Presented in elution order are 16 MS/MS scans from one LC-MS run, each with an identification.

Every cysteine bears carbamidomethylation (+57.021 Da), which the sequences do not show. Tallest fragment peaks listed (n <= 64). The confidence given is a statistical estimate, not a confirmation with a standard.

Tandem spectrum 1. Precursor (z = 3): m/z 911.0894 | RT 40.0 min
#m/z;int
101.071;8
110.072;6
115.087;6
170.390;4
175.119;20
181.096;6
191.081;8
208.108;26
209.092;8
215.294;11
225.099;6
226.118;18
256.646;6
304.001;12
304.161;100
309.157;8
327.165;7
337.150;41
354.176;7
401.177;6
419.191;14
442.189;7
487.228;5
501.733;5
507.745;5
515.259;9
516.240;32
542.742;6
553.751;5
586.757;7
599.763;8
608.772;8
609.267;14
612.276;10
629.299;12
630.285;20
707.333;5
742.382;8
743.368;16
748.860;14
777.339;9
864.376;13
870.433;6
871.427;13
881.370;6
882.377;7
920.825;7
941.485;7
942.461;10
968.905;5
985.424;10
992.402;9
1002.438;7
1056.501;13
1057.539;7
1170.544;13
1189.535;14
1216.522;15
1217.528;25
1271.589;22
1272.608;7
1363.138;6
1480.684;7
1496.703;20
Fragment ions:
mz,ion
304.161,y2+
337.150,b3-NH3+
516.240,y4+
208.108,b2-H2O+
1217.528,b11-NH3+
1271.589,y11+
630.285,y5+
1496.703,y13+
175.119,y1+
226.118,b2+
743.368,y6+
1216.522,b11-H2O+
609.267,b11-NH3++
748.860,y13++
419.191,y3+
871.427,y7+
1056.501,y9+
1170.544,y10+
864.376,b8-H2O+
942.461,y8+
612.276,y5-H2O+
209.092,b2-NH3+
309.157,internal QPT-H2O
101.071,a1+
608.772,b11-H2O++
327.165,internal QPT
354.176,b3+
1002.438,b9-NH3+
442.189,internal PTQD
225.099,internal SH
401.177,y3-H2O+
110.072,H immonium
Matches:
- QPQPTQDSHTNPQTNNAQINPN[+0.9840]ER isolated at M+1 - fairly high, 90%

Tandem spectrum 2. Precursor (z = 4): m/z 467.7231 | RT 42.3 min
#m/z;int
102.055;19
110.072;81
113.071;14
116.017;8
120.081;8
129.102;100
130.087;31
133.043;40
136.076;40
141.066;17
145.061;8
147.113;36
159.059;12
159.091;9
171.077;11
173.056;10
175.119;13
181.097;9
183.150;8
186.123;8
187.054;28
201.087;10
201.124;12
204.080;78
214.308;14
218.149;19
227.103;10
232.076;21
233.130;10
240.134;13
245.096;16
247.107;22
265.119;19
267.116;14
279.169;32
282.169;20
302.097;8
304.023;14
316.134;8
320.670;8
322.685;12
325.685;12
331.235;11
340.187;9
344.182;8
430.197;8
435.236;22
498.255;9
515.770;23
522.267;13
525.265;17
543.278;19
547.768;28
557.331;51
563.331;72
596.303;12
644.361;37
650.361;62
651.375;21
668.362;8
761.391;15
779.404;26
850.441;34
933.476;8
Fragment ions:
mz,ion
129.102,y1-H2O+
204.080,a2+
563.331,y4+
650.361,y5+
136.076,Y immonium
133.043,a1+
147.113,y1+
850.441,y7+
130.087,y1-NH3+
547.768,y9++
779.404,y6+
515.770,y9-CH4SO++
232.076,b2+
282.169,y4++
102.055,E immonium
761.391,y13++
325.685,y5++
302.097,internal N[+0.9840]GE
316.134,internal PM[+15.9949]A
933.476,y8-CH4SO+
668.362,y11++
Matches:
- CAN[+0.9840]GEKLPM[+15.9949]AESPYRK - fairly high, 95%

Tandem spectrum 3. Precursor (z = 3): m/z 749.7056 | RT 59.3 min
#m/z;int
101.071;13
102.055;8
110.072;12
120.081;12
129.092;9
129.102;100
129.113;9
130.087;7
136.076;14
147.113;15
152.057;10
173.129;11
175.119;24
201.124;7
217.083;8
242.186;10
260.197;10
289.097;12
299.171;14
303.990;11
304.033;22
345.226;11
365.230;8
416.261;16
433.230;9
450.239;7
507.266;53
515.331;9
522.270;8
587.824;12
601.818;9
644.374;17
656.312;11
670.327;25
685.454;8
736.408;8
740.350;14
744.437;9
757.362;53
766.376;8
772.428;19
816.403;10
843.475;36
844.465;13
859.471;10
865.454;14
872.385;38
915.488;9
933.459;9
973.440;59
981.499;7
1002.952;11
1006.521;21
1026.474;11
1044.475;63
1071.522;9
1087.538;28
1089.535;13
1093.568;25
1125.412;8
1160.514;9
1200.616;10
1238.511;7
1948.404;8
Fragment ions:
mz,ion
1044.475,y10+
973.440,y9+
757.362,y7+
507.266,y5+
872.385,y8+
670.327,y6+
175.119,y1+
740.350,y7-NH3+
136.076,Y immonium
1089.535,b10+
120.081,F immonium
1026.474,y10-H2O+
173.129,internal SI-CO
1002.952,y19++
242.186,b2+
1071.522,b10-H2O+
601.818,b11++
129.113,R immonium
915.488,b8+
217.083,internal TD
102.055,E immonium
450.239,y4+
201.124,internal SI
Matches:
- IKAETKEDSSIATDSYGAFGR isolated at M+1 - high, 98%

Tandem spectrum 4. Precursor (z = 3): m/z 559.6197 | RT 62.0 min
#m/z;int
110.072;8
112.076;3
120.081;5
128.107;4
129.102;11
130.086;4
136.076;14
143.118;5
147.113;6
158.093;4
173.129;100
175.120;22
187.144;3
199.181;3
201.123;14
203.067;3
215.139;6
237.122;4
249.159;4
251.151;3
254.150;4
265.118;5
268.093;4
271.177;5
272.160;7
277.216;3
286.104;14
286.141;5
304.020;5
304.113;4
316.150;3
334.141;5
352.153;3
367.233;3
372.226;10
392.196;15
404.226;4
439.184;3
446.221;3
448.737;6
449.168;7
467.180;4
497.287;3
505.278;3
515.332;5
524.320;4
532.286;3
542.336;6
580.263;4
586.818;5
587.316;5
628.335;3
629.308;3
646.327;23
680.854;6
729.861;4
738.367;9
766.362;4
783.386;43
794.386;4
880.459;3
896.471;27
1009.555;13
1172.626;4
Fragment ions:
mz,ion
173.129,a2+
783.386,y6+
896.471,y7+
646.327,y5+
175.120,y1+
392.196,y6++
136.076,Y immonium
286.104,internal DST-H2O
201.123,b2+
1009.555,y8+
738.367,y12++
110.072,H immonium
680.854,y11++
448.737,y7++
265.118,internal TY
587.316,y9++ iso1
586.818,y9++
334.141,internal STY-H2O
304.113,internal DST
158.093,y1-NH3+
1172.626,y9+
467.180,internal DSTY
237.122,internal TY-CO
766.362,y6-NH3+
404.226,y3+
532.286,y4+
505.278,y8++
251.151,internal LH
203.067,internal DS
628.335,y10-H2O++
352.153,internal STY
316.150,b3+
Matches:
- SLDSTYLLHNQTQR isolated at M+1 - high, 99%

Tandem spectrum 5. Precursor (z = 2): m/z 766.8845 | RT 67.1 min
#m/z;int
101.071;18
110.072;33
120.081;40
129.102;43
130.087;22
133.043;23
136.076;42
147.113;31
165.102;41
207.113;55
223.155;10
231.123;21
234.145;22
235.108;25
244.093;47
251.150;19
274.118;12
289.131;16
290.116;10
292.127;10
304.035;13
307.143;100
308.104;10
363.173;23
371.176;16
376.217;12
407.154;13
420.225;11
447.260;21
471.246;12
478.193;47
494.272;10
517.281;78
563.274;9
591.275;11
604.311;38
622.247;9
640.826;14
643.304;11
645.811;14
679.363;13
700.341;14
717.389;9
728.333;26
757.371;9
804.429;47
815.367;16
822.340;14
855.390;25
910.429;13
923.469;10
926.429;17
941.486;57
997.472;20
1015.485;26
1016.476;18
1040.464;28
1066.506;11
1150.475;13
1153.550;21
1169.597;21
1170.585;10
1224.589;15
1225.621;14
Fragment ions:
mz,ion
307.143,y2+
517.281,y4+
941.486,y8+
207.113,a2+
804.429,y7+
478.193,b4+
244.093,internal QD
129.102,y1-H2O+
136.076,Y immonium
604.311,y5+
110.072,H immonium
147.113,y1+
1015.485,b9+
728.333,b6+
235.108,b2+
133.043,C(cam) immonium
130.087,y1-NH3+
1169.597,y10+
997.472,b9-H2O+
251.150,internal IH
101.071,Q immonium
371.176,internal PLC
815.367,b7+
289.131,y2-H2O+
1225.621,b11+
700.341,a6+
407.154,internal YQD
471.246,y8++
591.275,b5+
420.225,y3+
923.469,y8-H2O+
290.116,y2-NH3+
223.155,internal IH-CO
292.127,internal YQ
717.389,y6+
757.371,prec-H2O++
Matches:
- AYQDIHSLSPLCK isolated at M+1 - high, 99%

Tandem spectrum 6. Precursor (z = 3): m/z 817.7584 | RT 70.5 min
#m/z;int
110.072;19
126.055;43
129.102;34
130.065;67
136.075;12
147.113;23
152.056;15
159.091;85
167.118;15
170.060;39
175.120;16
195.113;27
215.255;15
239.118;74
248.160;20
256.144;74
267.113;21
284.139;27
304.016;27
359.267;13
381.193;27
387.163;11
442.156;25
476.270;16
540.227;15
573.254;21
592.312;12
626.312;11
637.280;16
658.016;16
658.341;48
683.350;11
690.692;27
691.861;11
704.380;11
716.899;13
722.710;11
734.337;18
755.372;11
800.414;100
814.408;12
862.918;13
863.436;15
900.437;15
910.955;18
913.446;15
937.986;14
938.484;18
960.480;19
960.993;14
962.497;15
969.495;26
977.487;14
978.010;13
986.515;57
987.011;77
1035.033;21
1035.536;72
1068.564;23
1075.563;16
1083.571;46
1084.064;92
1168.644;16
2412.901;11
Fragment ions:
mz,ion
800.414,b14-H2O++
1084.064,y19++ iso1
159.091,W immonium
987.011,y17++ iso1
256.144,a2+
1035.536,y18++ iso1
986.515,y17++
1083.571,y19++
129.102,y1-H2O+
381.193,b3+
284.139,b2+
969.495,y8+
1068.564,y9+
147.113,y1+
1035.033,y18++
248.160,y2+
110.072,H immonium
938.484,y16++ iso1
476.270,y4+
637.280,internal PPPTED
540.227,internal PPTED
937.986,y16++
716.899,y12++
978.010,y17-NH3++
722.710,y19+++
704.380,y6+
Matches:
- WPPPPPTEDHKVVHQLDEVTK isolated at M+2 - high, 99%

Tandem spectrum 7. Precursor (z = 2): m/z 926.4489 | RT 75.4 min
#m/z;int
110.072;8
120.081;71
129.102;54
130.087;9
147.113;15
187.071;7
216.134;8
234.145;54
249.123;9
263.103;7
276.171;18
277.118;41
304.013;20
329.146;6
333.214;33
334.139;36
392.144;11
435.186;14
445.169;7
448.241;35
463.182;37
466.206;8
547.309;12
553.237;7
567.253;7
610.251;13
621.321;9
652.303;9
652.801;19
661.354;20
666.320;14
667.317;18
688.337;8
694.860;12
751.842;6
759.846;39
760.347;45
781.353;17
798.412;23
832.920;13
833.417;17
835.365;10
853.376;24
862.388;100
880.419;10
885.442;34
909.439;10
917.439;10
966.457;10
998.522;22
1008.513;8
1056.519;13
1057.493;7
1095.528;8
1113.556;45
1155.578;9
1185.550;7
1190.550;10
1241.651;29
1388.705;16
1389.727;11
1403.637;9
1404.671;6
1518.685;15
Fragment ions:
mz,ion
120.081,F immonium
129.102,y1-H2O+
234.145,y2+
760.347,b13++ iso1
1113.556,y10+
277.118,internal FE
759.846,b13++
463.182,b4+
334.139,b3+
448.241,y4+
885.442,y8+
333.214,y3+
1241.651,y11+
853.376,b7+
798.412,y7+
998.522,y9+
661.354,y6+
652.801,b11++
276.171,internal FK
833.417,y14++ iso1
1388.705,y12+
1518.685,b13+
147.113,y1+
435.186,a4+
832.920,y14++
610.251,b5+
547.309,y5+
694.860,y12++
392.144,internal DFE
966.457,b8+
835.365,b7-H2O+
1190.550,b10+
917.439,prec-NH3++
249.123,internal FE-CO
621.321,y11++
130.087,y1-NH3+
216.134,y2-H2O+
110.072,H immonium
466.206,internal HNVD
187.071,b2+
445.169,b4-H2O+
263.103,internal DF
329.146,internal NVD
Matches:
- ADFEFKDLSHNVDVSK isolated at M+1 - high, 99%

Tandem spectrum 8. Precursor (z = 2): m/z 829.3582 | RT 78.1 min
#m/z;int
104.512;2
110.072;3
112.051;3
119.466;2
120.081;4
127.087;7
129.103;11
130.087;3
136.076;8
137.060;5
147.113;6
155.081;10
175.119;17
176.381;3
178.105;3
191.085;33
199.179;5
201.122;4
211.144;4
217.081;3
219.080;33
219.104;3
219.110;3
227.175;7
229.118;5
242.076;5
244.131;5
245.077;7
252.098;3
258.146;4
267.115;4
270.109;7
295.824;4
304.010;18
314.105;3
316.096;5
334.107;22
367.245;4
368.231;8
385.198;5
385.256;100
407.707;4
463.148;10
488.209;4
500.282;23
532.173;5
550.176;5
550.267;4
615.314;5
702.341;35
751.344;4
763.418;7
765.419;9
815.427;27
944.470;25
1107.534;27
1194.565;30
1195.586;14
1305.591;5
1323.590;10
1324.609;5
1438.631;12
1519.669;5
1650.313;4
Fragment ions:
mz,ion
385.256,y3+
702.341,y6+
191.085,a2+
219.080,b2+
1194.565,y10+
1107.534,y9+
815.427,y7+
944.470,y8+
500.282,y4+
334.107,b3+
175.119,y1+
1438.631,y12+
463.148,b4+
155.081,b2-CH4SO+
136.076,Y immonium
368.231,y3-NH3+
245.077,internal DE
270.109,b3-CH4SO+
550.176,b5+
316.096,b3-H2O+
532.173,b5-H2O+
1305.591,y11-H2O+
615.314,y5+
367.245,y3-H2O+
211.144,internal PL
201.122,internal IS
217.081,internal ES
Matches:
- M[+15.9949]ADESYEISDDPLR isolated at M+1 - high, 99%

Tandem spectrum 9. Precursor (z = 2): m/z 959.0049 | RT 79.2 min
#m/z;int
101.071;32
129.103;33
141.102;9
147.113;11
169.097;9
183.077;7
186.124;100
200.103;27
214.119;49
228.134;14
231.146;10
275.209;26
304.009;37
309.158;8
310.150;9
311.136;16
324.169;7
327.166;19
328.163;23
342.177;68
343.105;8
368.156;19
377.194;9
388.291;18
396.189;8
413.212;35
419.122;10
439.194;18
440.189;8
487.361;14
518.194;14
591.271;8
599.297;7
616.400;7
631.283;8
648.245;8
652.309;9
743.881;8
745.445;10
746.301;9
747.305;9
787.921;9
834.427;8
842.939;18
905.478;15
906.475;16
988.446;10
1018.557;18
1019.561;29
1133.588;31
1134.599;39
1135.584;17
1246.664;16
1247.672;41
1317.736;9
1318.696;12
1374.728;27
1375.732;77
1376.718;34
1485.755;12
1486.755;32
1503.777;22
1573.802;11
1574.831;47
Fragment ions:
mz,ion
186.124,a2+
1375.732,y12+ iso1
342.177,b3+
214.119,b2+
1247.672,y10+ iso1
1134.599,y9+ iso1
413.212,b4+
129.103,y1-H2O+
1486.755,y13-NH3+ iso1
101.071,Q immonium
1133.588,y9+
1019.561,y8+ iso1
1374.728,y12+
275.209,y2+
328.163,internal QAQ
1018.557,y8+
388.291,y3+
842.939,y15-NH3++
906.475,y7+ iso1
1246.664,y10+
905.478,y7+
518.194,internal DLCE
487.361,y4+
1485.755,y13-NH3+
1573.802,y14+
147.113,y1+
745.445,y6+
419.122,internal CEE
652.309,b7-NH3+
396.189,b4-NH3+
324.169,b3-H2O+
616.400,y5+
Matches:
- NVQAQGAIDLCEEVIKK isolated at M+2 - fairly high, 95%
- NVQAQ[+0.9840]GAIDLCEEVIKK isolated at M+1 - very low, 5%
The 1 Da shift has two readings: isotope or deamidation.

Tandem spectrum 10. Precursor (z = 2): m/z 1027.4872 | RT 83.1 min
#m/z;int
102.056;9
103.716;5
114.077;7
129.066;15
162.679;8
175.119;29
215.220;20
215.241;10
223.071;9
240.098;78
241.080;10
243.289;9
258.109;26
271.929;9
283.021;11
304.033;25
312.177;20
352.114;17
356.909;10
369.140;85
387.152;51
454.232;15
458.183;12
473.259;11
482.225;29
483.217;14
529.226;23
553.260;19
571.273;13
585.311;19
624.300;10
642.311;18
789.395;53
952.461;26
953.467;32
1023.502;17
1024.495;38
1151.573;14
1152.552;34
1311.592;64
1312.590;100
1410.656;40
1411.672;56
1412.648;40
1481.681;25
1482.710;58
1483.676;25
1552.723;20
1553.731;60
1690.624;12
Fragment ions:
mz,ion
1312.590,y11+ iso1
369.140,b3-H2O+
240.098,b2-H2O+
1311.592,y11+
1553.731,y14+ iso1
789.395,y7+
387.152,b3+
1410.656,y12+
953.467,y8+ iso1
482.225,b4-H2O+
175.119,y1+
952.461,y8+
258.109,b2+
1481.681,y13+
312.177,y2+
1552.723,y14+
585.311,y5+
553.260,b5-H2O+
642.311,b6+
1023.502,y9+
1151.573,y10+
571.273,b5+
241.080,b2-NH3+
624.300,b6-H2O+
102.056,a1+
Matches:
- EQEIAAVCQAYGFSSVHR isolated at M+2 - high, 99%

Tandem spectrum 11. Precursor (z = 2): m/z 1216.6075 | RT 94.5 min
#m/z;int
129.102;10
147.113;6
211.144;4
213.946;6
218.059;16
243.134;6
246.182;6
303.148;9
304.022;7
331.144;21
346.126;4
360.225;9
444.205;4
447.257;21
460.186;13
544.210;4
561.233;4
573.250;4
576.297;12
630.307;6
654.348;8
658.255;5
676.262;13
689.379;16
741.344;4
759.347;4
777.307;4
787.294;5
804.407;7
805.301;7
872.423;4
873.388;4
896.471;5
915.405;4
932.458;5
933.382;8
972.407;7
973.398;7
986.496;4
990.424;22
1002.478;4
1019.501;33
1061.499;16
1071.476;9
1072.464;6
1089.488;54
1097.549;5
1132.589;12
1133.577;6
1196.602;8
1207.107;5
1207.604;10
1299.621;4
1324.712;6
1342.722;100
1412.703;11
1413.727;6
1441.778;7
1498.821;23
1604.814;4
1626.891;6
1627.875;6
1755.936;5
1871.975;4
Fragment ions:
mz,ion
1342.722,y12+
1089.488,b10+
1019.501,y9+
1498.821,y14+
990.424,b9+
331.144,b3+
447.257,y4+
1061.499,a10+
689.379,y6+
218.059,b2+
676.262,b6+
460.186,b4+
576.297,y5+
1132.589,y10+
1412.703,b13+
129.102,y1-H2O+
1207.604,prec-NH3++
1071.476,b10-H2O+
303.148,a3+
360.225,y3+
933.382,b8+
654.348,internal PLISQD
972.407,b9-H2O+
804.407,y7+
973.398,b9-NH3+
1441.778,y13+
805.301,b7+
243.134,internal IE
1324.712,y12-H2O+
1072.464,b10-NH3+
147.113,y1+
1626.891,y15+
246.182,y2+
658.255,b6-H2O+
932.458,y8+
787.294,b7-H2O+
1207.107,prec-H2O++
1755.936,y16+
211.144,internal PL
915.405,b8-H2O+
777.307,a7+
444.205,internal ISQD
986.496,y18++
346.126,internal ETD
1299.621,b12+
561.233,b5+
1002.478,y9-NH3+
Matches:
- CGIETDEKGVPLISQDLESNVK isolated at M+1 - high, 99%

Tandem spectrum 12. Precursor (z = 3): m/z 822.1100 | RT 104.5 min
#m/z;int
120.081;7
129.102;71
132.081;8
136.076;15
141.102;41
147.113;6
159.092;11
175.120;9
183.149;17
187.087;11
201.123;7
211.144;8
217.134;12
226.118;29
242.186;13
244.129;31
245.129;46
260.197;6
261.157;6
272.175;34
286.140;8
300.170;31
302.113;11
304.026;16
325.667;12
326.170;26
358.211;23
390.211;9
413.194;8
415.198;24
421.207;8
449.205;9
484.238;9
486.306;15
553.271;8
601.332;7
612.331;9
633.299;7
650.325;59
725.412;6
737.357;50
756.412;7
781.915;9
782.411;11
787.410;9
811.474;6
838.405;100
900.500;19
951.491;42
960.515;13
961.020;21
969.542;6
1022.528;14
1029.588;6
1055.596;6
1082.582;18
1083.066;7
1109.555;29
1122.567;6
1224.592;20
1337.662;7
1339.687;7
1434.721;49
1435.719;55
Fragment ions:
mz,ion
838.405,y8+
650.325,y6+
1435.719,y14+ iso1
737.357,y7+
1434.721,y14+
245.129,internal PF
951.491,y9+
272.175,a2+
244.129,internal DK
300.170,b2+
1109.555,y11+
326.170,internal PLD
415.198,b3+
358.211,internal PFI
961.020,y18++ iso1
1224.592,y12+
900.500,b7+
183.149,internal PL-CO
486.306,internal KPFI
136.076,Y immonium
1022.528,y10+
242.186,internal IK
960.515,y18++
217.134,internal PF-CO
325.667,y6++
302.113,internal WD
782.411,y15++ iso1
159.092,W immonium
390.211,y4+
175.120,y1+
449.205,internal TSPY
781.915,y15++
484.238,internal PLDSA
787.410,b6+
286.140,internal TSP
211.144,internal PL
553.271,y5+
120.081,F immonium
633.299,y6-NH3+
756.412,b13++
1337.662,y13+
Matches:
- LWDKPFIKPLDSAITSPYGSAR isolated at M+2 - high, 99%

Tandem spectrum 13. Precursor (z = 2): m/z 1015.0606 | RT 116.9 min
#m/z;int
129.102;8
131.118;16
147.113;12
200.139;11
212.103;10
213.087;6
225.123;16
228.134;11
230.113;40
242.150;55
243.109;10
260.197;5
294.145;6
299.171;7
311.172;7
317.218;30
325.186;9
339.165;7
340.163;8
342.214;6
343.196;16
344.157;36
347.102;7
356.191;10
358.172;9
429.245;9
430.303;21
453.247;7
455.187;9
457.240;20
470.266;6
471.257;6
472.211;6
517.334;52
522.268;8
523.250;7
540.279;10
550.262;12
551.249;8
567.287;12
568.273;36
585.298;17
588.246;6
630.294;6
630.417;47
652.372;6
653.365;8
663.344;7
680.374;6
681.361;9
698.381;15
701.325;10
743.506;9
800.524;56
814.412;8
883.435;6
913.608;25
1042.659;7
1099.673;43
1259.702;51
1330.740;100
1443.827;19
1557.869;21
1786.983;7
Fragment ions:
mz,ion
1330.740,y13+
800.524,y8+
242.150,b2+
517.334,y5+
1259.702,y12+
630.417,y6+
1099.673,y11+
230.113,internal QT
568.273,b5-NH3+
344.157,internal TQN
317.218,y3+
913.608,y9+
1557.869,y15+
430.303,y4+
457.240,internal TQNI
1443.827,y14+
585.298,b5+
343.196,b3+
225.123,b2-NH3+
698.381,b6+
567.287,b5-H2O+
147.113,y1+
200.139,internal NI-CO
228.134,internal NI
243.109,internal QN
356.191,internal QNI
212.103,internal QT-H2O
325.186,b3-H2O+
681.361,b6-NH3+
743.506,y7+
358.172,internal QTQ
129.102,y1-H2O+
340.163,internal QTQ-H2O
347.102,internal CGE
1786.983,y17+
1042.659,y10+
299.171,internal NIA
453.247,b4-H2O+
680.374,b6-H2O+
471.257,b4+
260.197,y2+
Matches:
- IQTQNIACGEIGILSLGLK isolated at M+1 - high, 99%

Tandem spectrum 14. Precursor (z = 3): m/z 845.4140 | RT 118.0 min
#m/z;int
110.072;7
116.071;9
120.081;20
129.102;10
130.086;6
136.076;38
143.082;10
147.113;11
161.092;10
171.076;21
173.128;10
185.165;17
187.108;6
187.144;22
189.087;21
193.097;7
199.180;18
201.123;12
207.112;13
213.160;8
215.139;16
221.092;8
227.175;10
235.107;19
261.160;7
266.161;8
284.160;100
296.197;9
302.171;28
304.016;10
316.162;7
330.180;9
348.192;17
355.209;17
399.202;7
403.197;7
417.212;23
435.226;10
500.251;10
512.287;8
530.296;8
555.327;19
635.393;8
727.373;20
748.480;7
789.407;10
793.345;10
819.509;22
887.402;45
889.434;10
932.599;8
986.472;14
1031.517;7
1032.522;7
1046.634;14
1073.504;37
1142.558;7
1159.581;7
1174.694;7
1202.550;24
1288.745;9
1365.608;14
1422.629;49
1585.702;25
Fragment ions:
mz,ion
284.160,b3-H2O+
1422.629,y13+
887.402,y8+
136.076,Y immonium
1073.504,y10+
302.171,b3+
1585.702,y14+
1202.550,y11+
187.144,internal TL-CO
171.076,b2-H2O+
189.087,b2+
120.081,F immonium
727.373,y7+
555.327,y5+
235.107,internal SF
185.165,internal LV-CO
348.192,internal SFL
355.209,y3+
215.139,internal TL
986.472,y9+
1365.608,y12+
207.112,internal SF-CO
201.123,internal LS
147.113,y1+
161.092,a2+
435.226,internal SFLS
129.102,y1-H2O+
173.128,internal LS-CO
793.345,y14++
330.180,internal SFL-H2O
221.092,internal YG
266.161,y2-H2O+
213.160,internal LV
261.160,internal FL
110.072,H immonium
193.097,internal YG-CO
130.086,y1-NH3+
187.108,internal VS
Matches:
- STLVSFLSLYGYESVCGDSIAHK isolated at M+1 - high, 99%

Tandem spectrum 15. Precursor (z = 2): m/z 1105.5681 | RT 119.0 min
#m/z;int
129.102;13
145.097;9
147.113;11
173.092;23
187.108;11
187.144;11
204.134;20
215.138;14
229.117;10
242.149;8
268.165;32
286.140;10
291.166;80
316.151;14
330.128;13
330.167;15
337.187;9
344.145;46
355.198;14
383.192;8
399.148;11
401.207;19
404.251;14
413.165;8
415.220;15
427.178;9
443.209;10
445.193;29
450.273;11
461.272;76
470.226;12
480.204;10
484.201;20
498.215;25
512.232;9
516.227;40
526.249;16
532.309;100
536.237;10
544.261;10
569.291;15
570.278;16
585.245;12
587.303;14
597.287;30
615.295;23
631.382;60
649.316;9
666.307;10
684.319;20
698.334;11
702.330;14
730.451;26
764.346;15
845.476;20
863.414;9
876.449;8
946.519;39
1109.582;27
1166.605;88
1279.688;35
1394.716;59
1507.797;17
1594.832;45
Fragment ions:
mz,ion
532.309,y6+
1166.605,y12+
291.166,y3+
461.272,y5+
631.382,y7+
1394.716,y14+
344.145,internal LDD
1594.832,y16+
516.227,b5+
946.519,y10+
1279.688,y13+
268.165,b3-H2O+
597.287,b6-H2O+
445.193,internal TLDD
1109.582,y11+
730.451,y8+
498.215,b5-H2O+
173.092,b2+
615.295,b6+
845.476,y9+
204.134,y2+
684.319,b7-H2O+
401.207,b4+
1507.797,y15+
415.220,internal DVSI
330.167,internal TLD
215.138,internal TL
404.251,y4+
702.330,b7+
587.303,a6+
316.151,internal SID
330.128,internal DDV
129.102,y1-H2O+
147.113,y1+
187.108,y2-NH3+
187.144,internal TL-CO
286.140,internal DLG
229.117,internal LD
145.097,a2+
242.149,internal AGI
383.192,b4-H2O+
Matches:
- ATLDDVSIDLGYTDVVAGISGK isolated at M+1 - high, 99%

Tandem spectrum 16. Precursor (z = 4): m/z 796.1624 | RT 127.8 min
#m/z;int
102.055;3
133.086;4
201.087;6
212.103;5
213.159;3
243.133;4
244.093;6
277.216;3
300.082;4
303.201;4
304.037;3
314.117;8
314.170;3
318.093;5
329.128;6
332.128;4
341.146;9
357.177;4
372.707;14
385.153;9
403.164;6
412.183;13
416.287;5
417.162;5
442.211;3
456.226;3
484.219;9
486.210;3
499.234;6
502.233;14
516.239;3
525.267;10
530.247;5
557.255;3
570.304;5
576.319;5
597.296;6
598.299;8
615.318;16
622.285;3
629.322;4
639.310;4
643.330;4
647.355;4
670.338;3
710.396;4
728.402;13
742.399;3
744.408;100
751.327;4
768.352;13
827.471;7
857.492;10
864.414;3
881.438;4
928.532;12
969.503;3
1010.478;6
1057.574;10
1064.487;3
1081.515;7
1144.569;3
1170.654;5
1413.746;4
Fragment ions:
mz,ion
744.408,y7+
615.318,b6+
502.233,b5+
372.707,y7++
728.402,b7+
412.183,internal PNEA
928.532,y9+
857.492,y8+
525.267,internal PNEAI
1057.574,y10+
341.146,internal PNE
385.153,b4-H2O+
484.219,b5-H2O+
598.299,internal PACLGV
314.117,b3-H2O+
827.471,b8+
499.234,internal PACLG
403.164,b4+
329.128,internal PAC
201.087,b2+
244.093,internal NE
576.319,y5+
212.103,internal PN
417.162,internal VDSD
318.093,internal DSD
1170.654,y11+
416.287,y4+
332.128,b3+
647.355,y6+
639.310,internal PNEAIN
300.082,internal DSD-H2O
710.396,b7-H2O+
1413.746,y13+
303.201,y3+
357.177,internal INE
243.133,internal EL
969.503,y18++
442.211,internal IPAC
102.055,a1+
314.170,internal EAI
213.159,internal VI
Matches:
- EAMAVILVDSDVPNEAINELEAIPACLGVK isolated at M+1 - high, 99%

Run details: The biological source of the sample is Helicobacter cinaedi CCUG 18818 = ATCC BAA-847. Bacterial cells lysed in SDS/urea, reduced with DTT, alkylated with iodoacetamide, trypsin digested, StageTip desalted; nanoLC on 50 cm C18 column, Q Exactive HF-X DDA top-15 HCD; Mascot and X! Tandem search. Sample details: strain: ATCC BAA-847. Peptides were produced with trypsin as the protease.